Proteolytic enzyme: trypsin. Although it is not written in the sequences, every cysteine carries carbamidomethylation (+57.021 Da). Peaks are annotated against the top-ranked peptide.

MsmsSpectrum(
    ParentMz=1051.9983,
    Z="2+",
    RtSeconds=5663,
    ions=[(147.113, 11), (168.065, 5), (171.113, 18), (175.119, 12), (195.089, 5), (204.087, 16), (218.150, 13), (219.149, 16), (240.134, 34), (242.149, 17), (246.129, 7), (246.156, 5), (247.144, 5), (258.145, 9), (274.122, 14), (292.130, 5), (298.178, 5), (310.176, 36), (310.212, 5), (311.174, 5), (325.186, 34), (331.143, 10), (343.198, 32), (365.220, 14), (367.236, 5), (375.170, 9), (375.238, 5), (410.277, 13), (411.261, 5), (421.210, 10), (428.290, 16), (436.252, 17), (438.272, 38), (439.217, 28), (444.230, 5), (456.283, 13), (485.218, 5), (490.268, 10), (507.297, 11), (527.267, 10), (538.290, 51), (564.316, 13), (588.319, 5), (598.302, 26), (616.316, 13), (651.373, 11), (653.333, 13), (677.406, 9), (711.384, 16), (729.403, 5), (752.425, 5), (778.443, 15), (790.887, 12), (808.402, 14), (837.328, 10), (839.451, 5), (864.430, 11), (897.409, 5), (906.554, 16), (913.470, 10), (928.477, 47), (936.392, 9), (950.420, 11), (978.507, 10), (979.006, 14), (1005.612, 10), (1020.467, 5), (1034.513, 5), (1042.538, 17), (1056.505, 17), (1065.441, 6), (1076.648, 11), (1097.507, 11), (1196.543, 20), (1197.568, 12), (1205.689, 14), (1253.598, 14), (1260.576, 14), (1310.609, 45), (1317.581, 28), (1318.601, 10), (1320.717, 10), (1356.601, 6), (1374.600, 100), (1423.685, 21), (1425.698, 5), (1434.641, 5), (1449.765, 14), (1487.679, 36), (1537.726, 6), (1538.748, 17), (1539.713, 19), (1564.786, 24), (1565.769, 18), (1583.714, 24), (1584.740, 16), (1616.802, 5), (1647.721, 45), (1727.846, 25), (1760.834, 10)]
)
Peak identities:
* 310.18 = y2
* 439.22 = y3
* 538.29 = y4
* 651.37 = y5
* 752.43 = y6
* 839.45 = y7
* 1056.51 = y9
* 1260.58 = y11
* 1317.58 = y12
* 1374.60 = y13
* 1487.68 = y14
* 1647.72 = y15
* 1760.83 = y16
* 171.11 = b2
* 242.15 = b3
* 343.20 = b4
* 456.28 = b5
* 616.32 = b6
* 729.40 = b7
* 421.21 = y3-H2O
* 1310.61 = y13-CH4SO
* 1356.60 = y13-H2O
* 1423.69 = y14-CH4SO
* 1583.71 = y15-CH4SO
* 325.19 = b4-H2O
* 438.27 = b5-H2O
* 598.30 = b6-H2O
* 711.38 = b7-H2O
* 1434.64 = b15-H2O
* 428.29 = a5
* 588.32 = a6
* 240.13 = EK-H2O internal
* 246.13 = LC-CO internal
* 258.15 = EK internal
* 274.12 = LC internal
* 331.14 = CIG internal
* 375.17 = TLC internal
* 444.23 = LCIG internal
Proposed peptides: {"GLATLCIGGGM[Oxidation]GCSTIVEKY": "99%"}
Theoretical neutral mass: 2101.9846 Da
Precursor mass error: -1.2 ppm
Bond coverage: 15 of 19
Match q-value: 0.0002
Precursor neutral mass: 2101.982 Da